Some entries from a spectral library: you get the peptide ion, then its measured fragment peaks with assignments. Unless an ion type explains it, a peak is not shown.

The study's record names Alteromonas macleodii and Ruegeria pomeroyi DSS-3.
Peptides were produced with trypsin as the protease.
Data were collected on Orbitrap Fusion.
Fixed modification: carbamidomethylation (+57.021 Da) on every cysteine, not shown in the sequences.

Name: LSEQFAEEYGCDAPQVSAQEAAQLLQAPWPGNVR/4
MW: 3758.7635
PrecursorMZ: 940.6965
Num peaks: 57
155.081 22 int(PG)
159.091 38 imm W
175.119 76 y_1
199.180 20 int(LL-CO)
200.103 71 int(AQ)
201.087 20 int(AE)
217.081 20 int(SE)
226.118 204 int(PQ)
227.175 46 int(LL)
240.098 22 int(EQ-H2O)
242.150 86 int(QL)
256.144 62 int(PW-CO)
258.108 67 int(EQ)
271.139 24 int(AAQ)
271.656 45 y_5^2
276.065 19 int(CD)
284.138 88 int(PW)
312.153 21 b_3-H2O
313.185 53 int(AQL)
315.167 19 int(QVS)
325.186 115 int(PQV)
329.146 41 int(AQE)
333.085 52 int(GCD)
345.140 44 int(SEQ)
350.133 23 int(EYG)
355.234 19 int(QLL)
400.182 76 int(AQEA)
412.219 39 int(PQVS)
413.222 91 y_7^2
416.179 22 int(SAQE)
445.250 53 y_4
448.741 38 y_8^2
458.222 62 b_4
492.209 24 int(SEQF)
496.149 52 int(YGCD)
525.275 75 y_5-NH3
542.305 496 y_5
587.280 22 b_5-H2O
605.292 51 b_5
611.313 40 int(PQVSAQ)
658.320 41 b_6-H2O
676.327 47 b_6
787.367 46 b_7-H2O
805.372 44 b_7
808.417 23 y_7-NH3
825.435 999 y_7
896.471 343 y_8
934.412 78 b_8
1007.506 52 y_9-NH3
1024.535 273 y_9
1097.478 52 b_9
1137.621 142 y_10
1250.690 61 y_11
1429.542 22 b_12
1449.797 20 y_13
1482.576 22 b_13-H2O
1500.591 82 b_13
Reliability: firm

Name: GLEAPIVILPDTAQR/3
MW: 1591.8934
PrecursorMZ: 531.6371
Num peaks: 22
158.092 99 y_1-NH3
171.112 250 b_2
175.119 475 y_1
282.181 65 int(API)
286.149 78 y_2-NH3
300.154 90 b_3
310.212 259 int(PIV)
344.174 261 y_6^2
371.192 79 b_4
374.212 131 y_3
381.248 69 int(APIV)
423.296 91 int(PIVI)
475.262 485 y_4
581.330 104 b_6
590.290 195 y_5
670.322 78 y_6-NH3
680.394 169 b_7
687.341 999 y_6
793.482 57 b_8
800.427 177 y_7
913.516 124 y_8
1012.577 107 y_9
Reliability: firm

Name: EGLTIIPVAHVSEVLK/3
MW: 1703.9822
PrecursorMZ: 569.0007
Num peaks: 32
159.076 53 a_2
169.061 174 b_2-H2O
187.071 298 b_2
242.186 60 y_2-H2O
260.197 152 y_2
268.165 147 int(PVA)
272.160 76 a_3
282.145 110 b_3-H2O
300.155 62 b_3
308.171 73 int(VAH)
310.212 93 int(IPV)
316.150 49 int(VSE)
324.228 41 int(IIP)
328.224 33 int(LTI)
359.265 56 y_3
381.251 49 int(IPVA)
383.192 364 b_4-H2O
405.224 125 int(PVAH)
406.235 114 y_7^2
441.756 170 y_8^2
491.291 79 y_9^2
496.278 65 b_5-H2O
504.293 124 int(PVAHV)
539.816 999 y_10^2
575.340 186 y_5
596.358 225 y_11^2
674.408 184 y_6
811.467 200 y_7
882.504 328 y_8
981.571 115 y_9
1078.625 453 y_10
1191.707 39 y_11
Reliability: firm